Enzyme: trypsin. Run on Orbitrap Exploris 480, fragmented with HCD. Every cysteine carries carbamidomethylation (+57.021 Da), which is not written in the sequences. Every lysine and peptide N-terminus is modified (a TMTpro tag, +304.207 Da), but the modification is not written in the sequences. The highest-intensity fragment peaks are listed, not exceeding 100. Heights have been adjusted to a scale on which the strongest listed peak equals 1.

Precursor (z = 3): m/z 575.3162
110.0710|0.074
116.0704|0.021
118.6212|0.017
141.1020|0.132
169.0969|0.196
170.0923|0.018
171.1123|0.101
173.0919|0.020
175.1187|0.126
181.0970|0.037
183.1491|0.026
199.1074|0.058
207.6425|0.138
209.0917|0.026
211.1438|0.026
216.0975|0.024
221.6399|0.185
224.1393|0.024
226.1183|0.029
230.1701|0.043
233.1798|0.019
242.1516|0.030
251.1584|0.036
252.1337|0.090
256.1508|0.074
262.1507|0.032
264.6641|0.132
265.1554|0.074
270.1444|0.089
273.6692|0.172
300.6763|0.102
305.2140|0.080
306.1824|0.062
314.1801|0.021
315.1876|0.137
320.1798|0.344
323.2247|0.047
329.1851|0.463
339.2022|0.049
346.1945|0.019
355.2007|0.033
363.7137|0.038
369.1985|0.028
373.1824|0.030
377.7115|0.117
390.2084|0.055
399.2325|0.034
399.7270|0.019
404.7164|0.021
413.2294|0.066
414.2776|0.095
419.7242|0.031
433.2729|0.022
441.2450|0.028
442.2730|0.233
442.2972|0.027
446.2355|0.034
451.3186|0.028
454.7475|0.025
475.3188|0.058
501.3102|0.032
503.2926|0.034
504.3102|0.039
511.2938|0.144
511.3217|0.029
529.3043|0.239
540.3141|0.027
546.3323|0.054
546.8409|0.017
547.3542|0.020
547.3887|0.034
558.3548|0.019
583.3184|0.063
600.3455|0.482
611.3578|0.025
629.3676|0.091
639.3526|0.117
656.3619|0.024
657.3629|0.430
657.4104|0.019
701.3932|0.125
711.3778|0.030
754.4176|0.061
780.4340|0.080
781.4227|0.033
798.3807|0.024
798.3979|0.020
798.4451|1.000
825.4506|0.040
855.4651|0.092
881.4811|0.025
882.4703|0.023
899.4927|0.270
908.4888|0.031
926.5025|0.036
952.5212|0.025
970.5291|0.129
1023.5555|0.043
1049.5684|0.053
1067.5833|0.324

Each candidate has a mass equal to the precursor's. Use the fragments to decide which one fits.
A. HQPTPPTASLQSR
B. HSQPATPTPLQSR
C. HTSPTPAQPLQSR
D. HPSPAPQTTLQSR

The answer is B, HSQPATPTPLQSR.

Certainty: secure, 99%
Assignments:
- imm H, 110.0710
- PA-CO internal, 141.1020
- PA internal, 169.0969
- TP-CO internal, 171.1123
- AT internal, 173.0919
- y1, 175.1187
- TP-H2O internal, 181.0970
- PL-CO internal, 183.1491
- TP internal, 199.1074
- PL internal, 211.1438
- SQ internal, 216.0975
- b1 2+, 221.6399
- QP internal, 226.1183
- LQ internal, 242.1516
- PAT-H2O internal, 252.1337
- b2-H2O 2+, 256.1508
- y2, 262.1507
- b2 2+, 265.1554
- PAT internal, 270.1444
- y5 2+, 300.6763
- cleaved tag, 305.2140
- b3-H2O 2+, 320.1798
- b3 2+, 329.1851
- PLQ internal, 339.2022
- b4-NH3 2+, 369.1985
- y3-NH3, 373.1824
- b4 2+, 377.7115
- y3, 390.2084
- y7 2+, 399.7270
- b5-NH3 2+, 404.7164
- b5 2+, 413.2294
- a1, 414.2776
- y8-H2O 2+, 441.2450
- b1, 442.2730
- b6-H2O 2+, 454.7475
- a2, 501.3102
- y4, 503.2926
- b2-H2O, 511.2938
- b2, 529.3043
- y5-NH3, 583.3184
- y5, 600.3455
- a3, 629.3676
- b3-H2O, 639.3526
- b3, 657.3629
- y6, 701.3932
- b4, 754.4176
- y7-H2O, 780.4340
- y7-NH3, 781.4227
- y7, 798.4451
- b5, 825.4506
- y8-H2O, 881.4811
- y8-NH3, 882.4703
- y8, 899.4927
- b6-H2O, 908.4888
- b6, 926.5025
- y9-H2O, 952.5212
- y9, 970.5291
- b7, 1023.5555
- y10-H2O, 1049.5684
- y10, 1067.5833